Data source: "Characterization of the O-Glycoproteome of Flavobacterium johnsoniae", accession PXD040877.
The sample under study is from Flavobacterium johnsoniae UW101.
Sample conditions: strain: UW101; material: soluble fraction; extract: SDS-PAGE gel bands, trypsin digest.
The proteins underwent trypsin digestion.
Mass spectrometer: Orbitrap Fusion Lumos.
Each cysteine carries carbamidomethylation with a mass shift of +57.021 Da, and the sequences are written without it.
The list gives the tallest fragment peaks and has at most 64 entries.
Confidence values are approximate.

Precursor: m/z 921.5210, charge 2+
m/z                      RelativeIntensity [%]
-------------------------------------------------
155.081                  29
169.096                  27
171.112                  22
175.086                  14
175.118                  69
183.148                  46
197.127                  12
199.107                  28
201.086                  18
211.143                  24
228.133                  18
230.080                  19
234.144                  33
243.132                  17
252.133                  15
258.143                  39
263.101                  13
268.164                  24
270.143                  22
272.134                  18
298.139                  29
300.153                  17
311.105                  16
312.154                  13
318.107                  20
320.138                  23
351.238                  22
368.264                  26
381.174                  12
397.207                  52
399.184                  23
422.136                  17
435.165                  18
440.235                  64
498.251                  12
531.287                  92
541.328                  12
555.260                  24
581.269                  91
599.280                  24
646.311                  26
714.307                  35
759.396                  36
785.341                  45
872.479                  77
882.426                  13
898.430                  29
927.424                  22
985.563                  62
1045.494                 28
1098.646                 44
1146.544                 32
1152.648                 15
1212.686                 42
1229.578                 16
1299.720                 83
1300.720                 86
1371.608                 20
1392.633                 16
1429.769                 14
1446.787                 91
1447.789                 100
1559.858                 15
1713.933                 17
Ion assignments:
- y1, 175.118
- y4, 531.287
- y5, 646.311
- y6, 759.396
- y7, 872.479
- y8, 985.563
- y9, 1098.646
- y10, 1212.686
- y11, 1299.720
- y12, 1446.787
- y13, 1559.858
- y15, 1713.933
- y2-17, 272.134
- y12-17, 1429.769
- b2-17, 169.096
- int GPI, 268.164
- y11 isotope, 1300.720
- y12 isotope, 1447.789
Plausible peptides:
1. KGPIFSNLILIDEINR | confident, 99%
PTMs: none | Formula: C84H140N22O24 | Monoisotopic mass: 1841.0411 Da | Precursor error: -7.4 ppm | Matched intensity: 44% | Backbone bonds with an ion: 12 of 15 | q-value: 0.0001 | Protein match: ATPase associated with various cellular activities, AAA_3 (Fjoh_2229, A5FHS1) | Residues: 118-133 | Residues the ladder does not order: G2-P3, E13-N15